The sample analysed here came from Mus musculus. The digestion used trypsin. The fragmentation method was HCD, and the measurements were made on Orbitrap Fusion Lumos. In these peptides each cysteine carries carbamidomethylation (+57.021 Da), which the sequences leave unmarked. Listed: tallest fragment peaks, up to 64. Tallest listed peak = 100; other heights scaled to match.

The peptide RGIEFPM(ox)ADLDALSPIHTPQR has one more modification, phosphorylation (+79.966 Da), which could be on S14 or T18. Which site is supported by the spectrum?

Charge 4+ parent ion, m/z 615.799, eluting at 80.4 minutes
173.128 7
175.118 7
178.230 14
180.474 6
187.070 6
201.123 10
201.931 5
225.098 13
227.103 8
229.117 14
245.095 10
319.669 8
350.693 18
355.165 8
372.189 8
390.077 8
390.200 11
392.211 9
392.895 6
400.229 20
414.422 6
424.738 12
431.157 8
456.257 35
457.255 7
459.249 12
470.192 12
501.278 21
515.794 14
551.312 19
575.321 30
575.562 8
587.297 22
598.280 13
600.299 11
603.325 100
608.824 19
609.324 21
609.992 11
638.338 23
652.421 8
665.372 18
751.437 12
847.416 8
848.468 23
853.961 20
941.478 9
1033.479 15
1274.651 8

For y4 at 501.278, y5 at 638.338 and y7 at 848.468, S14 gives a match and placement on T18 gives none. The site of modification is S14; the peptide is RGIEFPM(ox)ADLDALS(ph)PIHTPQR.

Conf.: high
Fragment annotation: y1 = 175.12, int(AD) = 187.07, int(DL-CO) = 201.12, int(DL) = 229.12, int(PM(ox)) = 245.10, y5²⁺ = 319.67, b6²⁺ = 350.69, int(IEF-H2O) = 372.19, int(IEF) = 390.20, y3 = 400.23, y7²⁺ = 424.74, int(PM(ox)AD) = 431.16, b4 = 456.26, y8-H3PO4²⁺ = 459.25, y4 = 501.28, y9-H3PO4²⁺ = 515.79, y10-H3PO4²⁺ = 551.31, y10²⁺ = 600.30, b5 = 603.33, y11-H3PO4²⁺ = 608.82, y11-H3PO4²⁺ isotope = 609.32, y5 = 638.34, y12-H3PO4²⁺ = 665.37, b7 = 847.42, y7 = 848.47, b9 = 1033.48